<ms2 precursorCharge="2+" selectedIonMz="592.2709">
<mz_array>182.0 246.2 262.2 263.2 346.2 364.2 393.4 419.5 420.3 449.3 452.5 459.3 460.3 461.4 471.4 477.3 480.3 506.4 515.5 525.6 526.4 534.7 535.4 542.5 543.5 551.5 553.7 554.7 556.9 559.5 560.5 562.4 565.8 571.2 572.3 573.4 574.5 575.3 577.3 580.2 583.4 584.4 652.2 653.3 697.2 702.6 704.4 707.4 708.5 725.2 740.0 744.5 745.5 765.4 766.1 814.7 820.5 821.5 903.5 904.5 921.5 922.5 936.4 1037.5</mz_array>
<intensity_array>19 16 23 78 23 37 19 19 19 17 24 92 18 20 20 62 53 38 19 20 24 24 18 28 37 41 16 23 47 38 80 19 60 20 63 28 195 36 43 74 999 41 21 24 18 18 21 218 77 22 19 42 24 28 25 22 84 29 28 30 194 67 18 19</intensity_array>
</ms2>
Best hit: DM(ox)TLLNSMDK
Confidence: 99%
Next best: -
Molecular formula: C47H82N12O19S2 | Calculated monoisotopic mass: 1182.5261 Da | Share of listed intensity explained: 63% | Bond coverage: 6 of 9 | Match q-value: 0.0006 | Observed mass: 1182.527 Da | Residues whose order the peaks leave open: D1-M2, L5-N6, S7-M8
Ion assignments:
262.2 y2
263.2 b2
346.2 b3-18
364.2 b3
459.3 b4-18
460.3 b4-18 13C
461.4 y8^2+
477.3 b4
480.3 y4
572.3 b5-18
573.4 b5-18 13C
577.3 y5-17
583.4 p-18^2+
704.4 b6
707.4 y6
708.5 y6 13C
820.5 y7
821.5 y7 13C
903.5 y8-18
921.5 y8
922.5 b8
1037.5 b9

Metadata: The sample was sourced from Magallana gigas. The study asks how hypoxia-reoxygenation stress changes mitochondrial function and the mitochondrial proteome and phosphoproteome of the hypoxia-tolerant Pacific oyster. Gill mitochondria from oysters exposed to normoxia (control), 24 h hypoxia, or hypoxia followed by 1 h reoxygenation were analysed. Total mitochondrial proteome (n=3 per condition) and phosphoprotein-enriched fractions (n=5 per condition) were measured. Conditions of this sample: material: gill mitochondria; extract: phosphoprotein-enriched mitochondrial proteins. Enzyme: trypsin. Fragments were measured at unit resolution, so match them within 0.5 m/z.